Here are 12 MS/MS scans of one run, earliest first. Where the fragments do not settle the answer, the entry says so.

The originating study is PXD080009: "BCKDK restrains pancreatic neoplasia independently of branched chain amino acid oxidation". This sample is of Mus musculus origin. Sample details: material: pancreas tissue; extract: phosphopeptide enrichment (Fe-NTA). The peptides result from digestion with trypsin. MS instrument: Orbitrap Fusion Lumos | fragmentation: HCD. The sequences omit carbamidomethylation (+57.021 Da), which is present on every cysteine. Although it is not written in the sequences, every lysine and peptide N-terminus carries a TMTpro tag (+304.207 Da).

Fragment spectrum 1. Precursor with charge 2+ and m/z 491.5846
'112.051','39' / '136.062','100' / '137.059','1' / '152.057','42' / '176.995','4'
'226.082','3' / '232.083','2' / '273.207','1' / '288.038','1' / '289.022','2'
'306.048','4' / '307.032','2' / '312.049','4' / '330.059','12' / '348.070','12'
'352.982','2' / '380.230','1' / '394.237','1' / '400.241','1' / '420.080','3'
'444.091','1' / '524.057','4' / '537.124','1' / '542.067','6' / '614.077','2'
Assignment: not identified

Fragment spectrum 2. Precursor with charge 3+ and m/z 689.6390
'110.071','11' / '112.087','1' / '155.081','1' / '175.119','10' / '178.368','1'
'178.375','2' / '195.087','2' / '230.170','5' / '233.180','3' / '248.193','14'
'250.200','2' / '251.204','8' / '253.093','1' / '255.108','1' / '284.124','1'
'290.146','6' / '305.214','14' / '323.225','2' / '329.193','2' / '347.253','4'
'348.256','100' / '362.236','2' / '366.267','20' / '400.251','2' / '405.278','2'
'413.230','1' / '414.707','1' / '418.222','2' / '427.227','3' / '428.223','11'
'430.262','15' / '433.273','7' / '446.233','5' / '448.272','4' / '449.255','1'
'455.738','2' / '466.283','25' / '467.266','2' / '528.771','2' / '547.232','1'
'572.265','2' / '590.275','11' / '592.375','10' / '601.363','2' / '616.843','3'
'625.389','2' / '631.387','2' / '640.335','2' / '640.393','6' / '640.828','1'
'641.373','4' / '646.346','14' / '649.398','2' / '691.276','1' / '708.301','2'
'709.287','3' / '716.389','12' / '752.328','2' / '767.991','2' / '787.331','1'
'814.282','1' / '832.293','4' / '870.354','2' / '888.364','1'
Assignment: unassigned

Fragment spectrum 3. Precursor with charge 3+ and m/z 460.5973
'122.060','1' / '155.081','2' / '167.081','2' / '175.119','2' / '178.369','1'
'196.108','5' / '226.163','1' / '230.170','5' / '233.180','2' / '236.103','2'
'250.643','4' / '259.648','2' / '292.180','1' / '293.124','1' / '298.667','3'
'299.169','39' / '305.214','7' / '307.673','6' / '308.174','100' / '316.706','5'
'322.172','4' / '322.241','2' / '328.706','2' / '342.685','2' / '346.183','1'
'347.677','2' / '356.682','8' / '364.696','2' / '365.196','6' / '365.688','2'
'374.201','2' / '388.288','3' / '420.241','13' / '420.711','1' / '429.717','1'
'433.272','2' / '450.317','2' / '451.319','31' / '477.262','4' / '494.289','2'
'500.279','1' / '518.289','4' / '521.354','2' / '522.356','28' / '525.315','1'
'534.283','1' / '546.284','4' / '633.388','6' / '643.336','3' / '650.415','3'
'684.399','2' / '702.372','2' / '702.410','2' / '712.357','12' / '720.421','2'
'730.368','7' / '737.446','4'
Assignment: unknown

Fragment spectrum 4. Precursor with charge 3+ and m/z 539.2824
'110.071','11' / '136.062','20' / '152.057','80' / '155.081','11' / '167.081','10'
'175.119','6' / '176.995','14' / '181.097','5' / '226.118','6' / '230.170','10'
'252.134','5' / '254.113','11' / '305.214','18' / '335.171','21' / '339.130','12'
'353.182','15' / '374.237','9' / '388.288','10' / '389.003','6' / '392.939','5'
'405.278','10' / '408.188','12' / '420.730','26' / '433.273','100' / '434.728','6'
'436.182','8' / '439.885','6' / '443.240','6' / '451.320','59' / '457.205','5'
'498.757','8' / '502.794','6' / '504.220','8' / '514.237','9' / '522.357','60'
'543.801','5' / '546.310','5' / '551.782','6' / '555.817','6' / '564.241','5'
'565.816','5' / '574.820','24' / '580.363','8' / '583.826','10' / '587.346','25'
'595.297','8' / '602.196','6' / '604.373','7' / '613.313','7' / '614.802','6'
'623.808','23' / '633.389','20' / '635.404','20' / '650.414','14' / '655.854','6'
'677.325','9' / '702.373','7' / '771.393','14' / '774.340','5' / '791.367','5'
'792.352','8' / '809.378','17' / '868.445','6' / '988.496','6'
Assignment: QPGDS[Phospho]PQAK
Reliability: high, 98%
Fragment assignments: [(433.273, "b(1)"), (522.357, "y(2)"), (451.320, "y(1)"), (587.346, "b(3)"), (633.389, "y(3)-NH3"), (305.214, "whole tag"), (650.414, "y(3)"), (771.393, "b(5)-H3PO4"), (405.278, "a(1)"), (374.237, "y(4) 2+"), (702.373, "b(4)"), (868.445, "b(6)-H3PO4")]

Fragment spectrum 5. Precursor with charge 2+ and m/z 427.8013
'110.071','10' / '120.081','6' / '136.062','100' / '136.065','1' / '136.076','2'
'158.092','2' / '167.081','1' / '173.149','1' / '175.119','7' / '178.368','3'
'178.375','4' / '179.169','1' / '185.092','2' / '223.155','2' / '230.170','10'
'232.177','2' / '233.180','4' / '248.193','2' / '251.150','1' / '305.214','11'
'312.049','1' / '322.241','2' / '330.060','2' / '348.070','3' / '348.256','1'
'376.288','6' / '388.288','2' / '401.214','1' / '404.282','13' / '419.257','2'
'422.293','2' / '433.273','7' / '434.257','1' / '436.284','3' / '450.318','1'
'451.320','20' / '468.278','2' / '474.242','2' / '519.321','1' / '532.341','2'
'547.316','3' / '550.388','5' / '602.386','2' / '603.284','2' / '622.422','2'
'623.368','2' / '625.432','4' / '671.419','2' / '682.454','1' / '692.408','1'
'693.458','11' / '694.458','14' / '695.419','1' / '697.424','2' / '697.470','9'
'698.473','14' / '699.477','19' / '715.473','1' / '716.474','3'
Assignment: not identified

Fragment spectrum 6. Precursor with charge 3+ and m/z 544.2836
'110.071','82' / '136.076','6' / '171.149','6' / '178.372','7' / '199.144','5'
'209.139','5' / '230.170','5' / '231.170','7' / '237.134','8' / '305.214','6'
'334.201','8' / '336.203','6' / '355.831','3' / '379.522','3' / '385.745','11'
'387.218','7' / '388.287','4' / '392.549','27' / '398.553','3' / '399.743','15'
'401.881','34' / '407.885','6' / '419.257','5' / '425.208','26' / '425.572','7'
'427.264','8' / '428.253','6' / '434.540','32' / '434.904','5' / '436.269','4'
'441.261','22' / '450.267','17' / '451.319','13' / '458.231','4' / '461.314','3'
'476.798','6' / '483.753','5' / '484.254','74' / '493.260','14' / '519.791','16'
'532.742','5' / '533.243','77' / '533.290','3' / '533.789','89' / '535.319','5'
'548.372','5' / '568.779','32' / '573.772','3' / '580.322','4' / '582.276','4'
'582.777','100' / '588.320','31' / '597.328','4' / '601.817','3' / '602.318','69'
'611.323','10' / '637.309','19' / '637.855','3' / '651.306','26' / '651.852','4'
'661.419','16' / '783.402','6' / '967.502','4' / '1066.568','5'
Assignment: unassigned

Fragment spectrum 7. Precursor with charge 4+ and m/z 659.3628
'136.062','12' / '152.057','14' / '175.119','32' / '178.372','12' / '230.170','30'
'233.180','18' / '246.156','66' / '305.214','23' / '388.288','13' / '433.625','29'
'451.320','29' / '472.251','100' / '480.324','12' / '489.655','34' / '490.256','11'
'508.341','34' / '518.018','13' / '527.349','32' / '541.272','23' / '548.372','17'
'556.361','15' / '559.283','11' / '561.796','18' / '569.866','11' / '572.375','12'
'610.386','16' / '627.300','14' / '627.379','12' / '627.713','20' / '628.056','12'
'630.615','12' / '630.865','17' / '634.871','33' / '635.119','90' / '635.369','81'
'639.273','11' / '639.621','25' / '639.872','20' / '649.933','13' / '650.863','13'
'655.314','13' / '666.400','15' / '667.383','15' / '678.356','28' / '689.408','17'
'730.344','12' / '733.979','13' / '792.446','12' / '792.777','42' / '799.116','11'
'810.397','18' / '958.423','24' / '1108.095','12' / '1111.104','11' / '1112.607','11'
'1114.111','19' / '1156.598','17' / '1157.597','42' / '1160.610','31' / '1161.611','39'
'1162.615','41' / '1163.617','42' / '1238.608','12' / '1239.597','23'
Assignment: KKEPAISSQNS[Phospho]PEAR
Reliability: fairly high, 90%
Other contenders: KKEPAIS[Phospho]SQNSPEAR, very low, 5%
These differ only in where the modification sits.
Fragment assignments, taking the likeliest candidate: [(472.251, "y(4)"), (635.119, "prec-H3PO4 4+ iso1"), (635.369, "prec-H3PO4 4+ iso2"), (246.156, "y(2)"), (489.655, "b(5) 3+"), (634.871, "prec-H3PO4 4+"), (527.349, "b(6) 3+"), (175.119, "y(1)"), (433.625, "b(3) 3+"), (541.272, "y(5)-H3PO4"), (305.214, "whole tag"), (556.361, "b(7) 3+"), (655.314, "y(6)-H3PO4"), (649.933, "b(3) 2+"), (733.979, "b(5) 2+"), (628.056, "b(9) 3+"), (1238.608, "y(12)-H3PO4")]

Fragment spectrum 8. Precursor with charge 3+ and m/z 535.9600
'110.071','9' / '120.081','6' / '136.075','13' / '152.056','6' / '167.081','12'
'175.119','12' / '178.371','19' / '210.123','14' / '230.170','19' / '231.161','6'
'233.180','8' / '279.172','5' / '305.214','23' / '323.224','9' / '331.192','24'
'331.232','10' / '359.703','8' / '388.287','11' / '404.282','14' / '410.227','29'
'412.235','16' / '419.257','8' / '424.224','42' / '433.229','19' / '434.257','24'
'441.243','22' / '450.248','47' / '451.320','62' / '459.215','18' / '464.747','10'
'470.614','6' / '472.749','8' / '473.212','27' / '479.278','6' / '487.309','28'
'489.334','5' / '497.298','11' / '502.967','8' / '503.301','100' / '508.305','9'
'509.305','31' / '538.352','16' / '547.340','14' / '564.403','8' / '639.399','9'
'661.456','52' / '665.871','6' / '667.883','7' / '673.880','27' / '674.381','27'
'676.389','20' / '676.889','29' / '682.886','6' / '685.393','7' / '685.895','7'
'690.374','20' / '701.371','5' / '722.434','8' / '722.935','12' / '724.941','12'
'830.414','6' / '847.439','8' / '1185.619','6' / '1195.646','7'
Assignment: RMS[Phospho]GEPIK
Reliability: fairly high, 95%
Fragment assignments: [(503.301, "prec-H3PO4 3+"), (451.320, "y(1)"), (661.456, "y(3)"), (424.224, "b(5)-H3PO4 2+"), (473.212, "b(5) 2+"), (331.192, "b(3)-H3PO4 2+"), (305.214, "whole tag"), (331.232, "y(3) 2+"), (472.749, "b(6)-H3PO4 2+"), (847.439, "b(5)-H3PO4"), (359.703, "b(4)-H3PO4 2+"), (564.403, "y(2)"), (231.161, "b(1) 2+")]

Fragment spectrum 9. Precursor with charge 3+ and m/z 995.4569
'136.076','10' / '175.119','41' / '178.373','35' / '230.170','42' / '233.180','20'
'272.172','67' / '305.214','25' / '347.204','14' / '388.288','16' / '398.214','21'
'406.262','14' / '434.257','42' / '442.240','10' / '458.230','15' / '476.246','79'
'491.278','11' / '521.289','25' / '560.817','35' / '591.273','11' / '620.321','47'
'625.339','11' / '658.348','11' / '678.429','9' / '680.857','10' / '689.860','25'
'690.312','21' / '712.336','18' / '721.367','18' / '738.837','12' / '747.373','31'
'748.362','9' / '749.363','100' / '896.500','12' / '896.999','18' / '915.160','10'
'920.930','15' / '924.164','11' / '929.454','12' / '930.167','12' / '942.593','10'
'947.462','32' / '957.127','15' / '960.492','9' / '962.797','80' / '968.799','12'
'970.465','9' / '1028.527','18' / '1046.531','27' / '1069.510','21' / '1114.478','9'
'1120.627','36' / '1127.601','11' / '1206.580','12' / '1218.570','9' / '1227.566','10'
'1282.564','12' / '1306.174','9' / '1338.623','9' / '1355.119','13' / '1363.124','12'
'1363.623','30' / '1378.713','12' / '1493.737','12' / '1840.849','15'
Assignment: EGEEPTVYS[Phospho]DDEEPKDETAR
Reliability: high, 99%
Fragment assignments: [(749.363, "b(4)"), (962.797, "prec-H3PO4 3+"), (476.246, "y(4)"), (620.321, "b(3)"), (434.257, "b(1)"), (175.119, "y(1)"), (1120.627, "y(7)"), (560.817, "y(7) 2+"), (947.462, "b(6)"), (747.373, "y(10) 2+"), (1046.531, "b(7)"), (689.860, "y(9) 2+"), (305.214, "whole tag"), (1069.510, "y(16)-H3PO4 2+"), (1028.527, "b(7)-H2O"), (721.367, "a(4)"), (1840.849, "y(13)-H3PO4"), (458.230, "y(4)-H2O"), (920.930, "y(13)-H3PO4 2+"), (406.262, "a(1)"), (347.204, "y(3)"), (1493.737, "y(10)"), (1378.713, "y(9)"), (929.454, "b(6)-H2O"), (591.273, "y(5)"), (491.278, "b(2)"), (625.339, "y(8) 2+"), (136.076, "immonium Y"), (680.857, "y(9)-H2O 2+"), (970.465, "y(14)-H3PO4 2+")]

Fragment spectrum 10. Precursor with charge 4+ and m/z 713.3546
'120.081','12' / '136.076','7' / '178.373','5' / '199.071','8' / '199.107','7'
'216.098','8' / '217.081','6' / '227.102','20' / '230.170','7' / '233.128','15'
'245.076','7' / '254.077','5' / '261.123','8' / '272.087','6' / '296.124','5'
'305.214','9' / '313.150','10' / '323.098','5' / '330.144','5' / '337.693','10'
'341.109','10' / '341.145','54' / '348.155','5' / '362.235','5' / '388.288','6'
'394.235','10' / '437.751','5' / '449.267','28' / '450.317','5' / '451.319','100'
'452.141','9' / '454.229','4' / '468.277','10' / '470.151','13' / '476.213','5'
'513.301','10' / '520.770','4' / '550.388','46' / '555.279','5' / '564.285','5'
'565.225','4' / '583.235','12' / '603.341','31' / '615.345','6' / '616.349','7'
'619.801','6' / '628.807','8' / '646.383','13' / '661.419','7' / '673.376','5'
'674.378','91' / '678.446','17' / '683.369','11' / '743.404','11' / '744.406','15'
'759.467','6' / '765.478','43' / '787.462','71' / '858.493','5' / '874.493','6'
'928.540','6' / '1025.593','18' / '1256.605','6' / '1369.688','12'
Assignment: GSPGALSSDS[Phospho]ELPENPYSQVK
Reliability: low, 50%
Other contenders: GSPGALSS[Phospho]DSELPENPYSQVK, low, 45%
These differ only in where the modification sits.
Fragment assignments, taking the likeliest candidate: [(451.319, "y(1)"), (674.378, "b(5)"), (787.462, "b(6)"), (341.145, "internal PEN"), (550.388, "y(2)"), (765.478, "y(4)"), (603.341, "b(4)"), (449.267, "b(2)"), (227.102, "internal PE"), (1025.593, "y(6)"), (678.446, "y(3)"), (233.128, "internal PY-CO"), (646.383, "a(5)"), (683.369, "y(9) 2+"), (513.301, "y(6) 2+"), (313.150, "internal SPGA"), (305.214, "whole tag"), (216.098, "internal SQ"), (261.123, "internal PY"), (136.076, "immonium Y"), (661.419, "y(3)-NH3"), (199.107, "internal PE-CO"), (759.467, "a(6)"), (928.540, "y(5)"), (874.493, "b(7)"), (362.235, "b(1)"), (348.155, "internal PYS"), (476.213, "internal PYSQ"), (330.144, "internal PYS-H2O"), (454.229, "internal LPEN")]

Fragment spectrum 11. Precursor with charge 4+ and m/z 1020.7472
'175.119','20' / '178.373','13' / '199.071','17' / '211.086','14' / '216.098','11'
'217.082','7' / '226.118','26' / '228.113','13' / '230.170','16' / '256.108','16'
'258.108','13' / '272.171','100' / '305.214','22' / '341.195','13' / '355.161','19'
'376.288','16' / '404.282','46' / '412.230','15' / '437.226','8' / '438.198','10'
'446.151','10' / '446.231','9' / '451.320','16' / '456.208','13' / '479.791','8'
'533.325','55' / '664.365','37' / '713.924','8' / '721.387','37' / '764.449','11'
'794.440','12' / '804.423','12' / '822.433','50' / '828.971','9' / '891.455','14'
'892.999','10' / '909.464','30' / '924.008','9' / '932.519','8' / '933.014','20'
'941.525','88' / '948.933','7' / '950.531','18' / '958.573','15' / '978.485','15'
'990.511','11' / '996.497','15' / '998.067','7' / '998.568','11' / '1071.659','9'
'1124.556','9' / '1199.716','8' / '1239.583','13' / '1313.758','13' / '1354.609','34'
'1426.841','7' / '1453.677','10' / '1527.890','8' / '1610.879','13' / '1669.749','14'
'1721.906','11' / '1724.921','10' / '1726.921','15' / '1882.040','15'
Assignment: VEMGTSSQNDVDM[Oxidation]SWIPQETLNQINKAS[Phospho]PR
Reliability: high, 98%
Fragment assignments: [(272.171, "y(2)"), (941.525, "y(14)-H3PO4 2+"), (533.325, "b(2)"), (822.433, "b(5)"), (404.282, "b(1)"), (721.387, "b(4)"), (664.365, "b(3)"), (909.464, "b(6)"), (226.118, "internal PQ"), (305.214, "whole tag"), (175.119, "y(1)"), (355.161, "internal PQE"), (376.288, "a(1)"), (978.485, "b(7)-H2O"), (412.230, "y(4)-H3PO4"), (1882.040, "y(14)-H3PO4"), (958.573, "y(6)-H3PO4"), (996.497, "b(7)"), (211.086, "y(3)-H2O 2+"), (891.455, "b(6)-H2O"), (1313.758, "y(9)-H3PO4"), (456.208, "internal PQET"), (341.195, "y(3)-H3PO4"), (258.108, "internal QE"), (804.423, "b(5)-H2O"), (794.440, "a(5)"), (990.511, "y(14) 2+"), (764.449, "y(11)-H3PO4 2+"), (216.098, "internal SQ"), (998.568, "y(15)-H3PO4 2+ iso1"), (892.999, "y(13)-H3PO4 2+"), (1071.659, "y(7)-H3PO4"), (828.971, "y(12)-H3PO4 2+"), (1124.556, "b(8)"), (713.924, "y(10)-H3PO4 2+"), (1199.716, "y(8)-H3PO4"), (479.791, "y(6)-H3PO4 2+"), (1527.890, "y(11)-H3PO4"), (998.067, "y(15)-H3PO4 2+"), (1426.841, "y(10)-H3PO4")]

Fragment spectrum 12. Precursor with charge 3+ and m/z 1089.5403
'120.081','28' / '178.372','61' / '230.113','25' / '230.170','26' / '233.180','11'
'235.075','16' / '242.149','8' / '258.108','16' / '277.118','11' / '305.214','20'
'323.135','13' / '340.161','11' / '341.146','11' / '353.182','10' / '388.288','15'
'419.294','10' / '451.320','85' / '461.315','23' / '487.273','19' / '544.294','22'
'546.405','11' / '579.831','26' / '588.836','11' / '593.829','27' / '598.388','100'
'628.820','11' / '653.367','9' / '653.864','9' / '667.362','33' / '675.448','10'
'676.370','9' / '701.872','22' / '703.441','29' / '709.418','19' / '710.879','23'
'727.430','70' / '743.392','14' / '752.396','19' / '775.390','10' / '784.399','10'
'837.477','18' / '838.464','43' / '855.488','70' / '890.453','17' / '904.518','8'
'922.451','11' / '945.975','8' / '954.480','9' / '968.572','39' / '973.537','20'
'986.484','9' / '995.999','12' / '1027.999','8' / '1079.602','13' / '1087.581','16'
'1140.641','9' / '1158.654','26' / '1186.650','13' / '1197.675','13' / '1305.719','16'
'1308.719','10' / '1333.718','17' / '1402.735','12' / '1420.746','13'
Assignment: RIEGGSS[Phospho]NVFSM[Oxidation]FEQTQIQEFK
Reliability: fairly high, 95%
Fragment assignments: [(598.388, "y(2)"), (451.320, "y(1)"), (855.488, "y(4)"), (727.430, "y(3)"), (838.464, "y(4)-NH3"), (968.572, "y(5)"), (667.362, "b(10)-H3PO4 2+"), (703.441, "b(3)"), (120.081, "immonium F"), (593.829, "b(9)-H3PO4 2+"), (230.113, "internal QT"), (461.315, "b(1)"), (710.879, "b(11)-H3PO4 2+"), (544.294, "b(8)-H3PO4 2+"), (973.537, "b(7)-H3PO4"), (305.214, "whole tag"), (709.418, "y(3)-H2O"), (487.273, "b(7)-H3PO4 2+"), (837.477, "y(4)-H2O"), (1333.718, "b(10)-H3PO4"), (258.108, "internal EQ"), (1087.581, "b(8)-H3PO4"), (235.075, "internal SM[Oxidation]"), (1197.675, "y(7)"), (1420.746, "b(11)-H3PO4"), (1186.650, "b(9)-H3PO4"), (1079.602, "y(6)-NH3"), (277.118, "internal FE"), (546.405, "a(2)"), (922.451, "b(14)-H3PO4 2+"), (784.399, "b(12)-H3PO4 2+"), (675.448, "a(3)"), (1308.719, "y(8)-NH3"), (986.484, "b(15)-H3PO4 2+"), (904.518, "b(6)"), (242.149, "internal QI")]